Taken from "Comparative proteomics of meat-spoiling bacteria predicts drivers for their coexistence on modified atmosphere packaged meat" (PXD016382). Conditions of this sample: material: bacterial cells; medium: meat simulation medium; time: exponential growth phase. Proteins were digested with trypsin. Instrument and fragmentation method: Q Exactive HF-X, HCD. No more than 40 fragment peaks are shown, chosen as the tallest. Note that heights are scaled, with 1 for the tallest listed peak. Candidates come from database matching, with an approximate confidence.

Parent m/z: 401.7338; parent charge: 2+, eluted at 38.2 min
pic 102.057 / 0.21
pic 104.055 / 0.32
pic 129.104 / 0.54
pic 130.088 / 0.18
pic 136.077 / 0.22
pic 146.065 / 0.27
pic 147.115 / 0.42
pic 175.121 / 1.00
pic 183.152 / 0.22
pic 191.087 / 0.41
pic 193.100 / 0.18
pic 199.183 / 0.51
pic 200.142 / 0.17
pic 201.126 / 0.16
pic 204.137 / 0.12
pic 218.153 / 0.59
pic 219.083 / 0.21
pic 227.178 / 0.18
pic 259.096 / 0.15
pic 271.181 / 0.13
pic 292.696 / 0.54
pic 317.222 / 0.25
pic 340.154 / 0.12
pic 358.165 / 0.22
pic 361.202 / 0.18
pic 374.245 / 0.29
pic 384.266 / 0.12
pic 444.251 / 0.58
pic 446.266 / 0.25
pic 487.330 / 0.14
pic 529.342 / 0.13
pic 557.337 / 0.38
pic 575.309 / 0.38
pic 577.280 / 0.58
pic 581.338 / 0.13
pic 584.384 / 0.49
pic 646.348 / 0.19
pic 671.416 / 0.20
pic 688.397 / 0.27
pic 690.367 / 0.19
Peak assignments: [(104.055, "immonium M"), (129.104, "y1-H2O"), (130.088, "y1-NH3"), (147.115, "y1"), (191.087, "a2"), (204.137, "y2"), (219.083, "b2"), (292.696, "y6 2+"), (317.222, "y3"), (374.245, "y4"), (487.330, "y5"), (584.384, "y6"), (671.416, "y7")]
Peptide candidates:
1) MSPIGIGK [0.99]
Modifications: none | Explained intensity: 35% | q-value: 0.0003 | Residues the ladder does not order: none
Probable co-eluting peptide: KVTDLAEEVAK/3 at m/z 401.56, with y2 218.153, b4 444.251, y4 446.266, b5 557.337, y5 575.309, y6 646.348